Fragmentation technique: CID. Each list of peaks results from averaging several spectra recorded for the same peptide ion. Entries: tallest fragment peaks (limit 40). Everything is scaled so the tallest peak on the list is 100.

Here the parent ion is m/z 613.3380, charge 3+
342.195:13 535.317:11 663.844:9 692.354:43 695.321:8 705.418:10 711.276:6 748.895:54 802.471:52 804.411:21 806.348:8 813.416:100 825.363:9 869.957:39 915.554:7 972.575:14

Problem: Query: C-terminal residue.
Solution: Lysine, K.

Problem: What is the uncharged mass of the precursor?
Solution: Result 1836.992 Da; calc: (m/z − 1.00728) × 3.

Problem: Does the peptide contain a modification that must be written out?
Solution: Yes, it is modified: carbamidomethylation on C6.

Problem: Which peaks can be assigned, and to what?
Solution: y5 at 535.32, y7 +GI at 705.42, y8 +P at 802.47, y9 +L at 915.55, y10 +G at 972.58, y13^2 +C(+57.02)GH at 663.84, y14^2 +G at 692.35, y15^2 +L at 748.90, y16^2 +E at 813.42, y17^2 +L at 869.96, b3 +VLE at 342.20, y16-H2O^2 at 804.41

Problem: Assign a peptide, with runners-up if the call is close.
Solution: VLELGC(+57.02)GHGLPGIFAGLK, firm

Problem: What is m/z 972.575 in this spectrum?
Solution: The identity of the m/z 972.575 peak is y10: the last 10 residues (GLPGIFAGLK), charge 1+.